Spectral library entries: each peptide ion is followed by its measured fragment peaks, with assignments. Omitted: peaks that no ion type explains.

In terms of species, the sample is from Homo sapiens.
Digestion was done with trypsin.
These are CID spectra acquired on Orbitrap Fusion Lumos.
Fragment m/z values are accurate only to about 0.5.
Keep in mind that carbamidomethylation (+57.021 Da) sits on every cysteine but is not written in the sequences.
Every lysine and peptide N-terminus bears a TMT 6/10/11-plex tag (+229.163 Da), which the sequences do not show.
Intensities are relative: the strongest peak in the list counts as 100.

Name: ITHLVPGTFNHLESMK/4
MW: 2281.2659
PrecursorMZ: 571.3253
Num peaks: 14
291.3 7 b3 2+
347.9 30 b4 2+
376.4 3 y1
397.4 33 b5 2+
497.4 35 y11 3+
553.4 2 a3
581.5 10 b3
582.5 1 b3 13C
594.4 3 y3
694.5 3 b4
697.1 2 y10 2+
736.6 4 y11-H2O 2+
745.6 100 y11 2+
793.6 12 b5
Estimated confidence: high

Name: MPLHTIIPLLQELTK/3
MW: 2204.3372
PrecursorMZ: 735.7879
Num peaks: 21
376.3 20 y1
405.5 14 b5 2+
462.0 30 b6 2+
477.4 45 y2
478.3 12 y2 13C
518.4 60 b7 2+
567.2 16 b8 2+
586.2 32 y8 2+
590.5 28 y3
623.5 30 b9 2+
719.6 23 y4
749.8 9 y11 2+
791.6 6 b5-H2O
808.8 100 b12 2+
809.5 15 b5
847.5 14 y5
906.6 9 b14-H2O 2+
922.7 19 b6
923.4 8 y14 2+
1035.7 36 b7
1170.8 38 y8
Estimated confidence: high

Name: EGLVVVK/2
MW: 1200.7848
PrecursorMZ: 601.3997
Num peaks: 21
331.3 21 a1
359.3 44 b1
376.3 85 y1
416.3 36 b2
475.4 74 y2
501.4 30 a3
512.3 5 b3-NH3
529.4 100 b3
574.5 97 y3
592.5 25 prec-H2O 2+
628.4 92 b4
629.4 16 b4 13C
656.5 5 y4-NH3
673.6 81 y4
699.5 7 a5
727.6 78 b5
728.5 7 b5 13C
786.7 24 y5
826.6 56 b6
843.7 75 y6
844.7 12 y6 13C
Estimated confidence: high

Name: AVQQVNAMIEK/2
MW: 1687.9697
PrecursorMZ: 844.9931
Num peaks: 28
301.2 29 b1
372.3 12 a2
376.3 53 y1
400.4 39 b2
505.4 43 y2
528.4 38 b3
618.5 33 y3
628.4 16 a4
656.5 73 b4
727.6 16 a5
749.6 44 y4
755.6 61 b5
820.6 39 y5
836.3 87 prec-H2O 2+
869.7 36 b6
917.5 8 y6-NH3
934.6 100 y6
940.6 44 b7
1033.7 57 y7
1043.8 8 a8
1071.7 45 b8
1144.8 13 y8-NH3
1161.7 45 y8
1184.7 45 b9
1272.8 19 y9-NH3
1289.8 70 y9
1313.8 61 b10
1388.9 42 y10
Estimated confidence: high

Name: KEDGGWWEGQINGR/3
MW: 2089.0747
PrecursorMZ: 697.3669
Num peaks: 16
230.2 3 y4 2+
416.5 100 b3 2+
445.0 8 b4 2+
459.3 7 y4
473.5 13 b5 2+
566.7 27 b6 2+
644.4 31 y6
724.3 42 b8 2+
773.5 14 y7
831.5 3 b3
945.5 3 b5
958.7 14 b13 2+
959.6 17 y8
960.6 13 y8 13C
1131.8 4 b6
1259.7 18 y11
Estimated confidence: high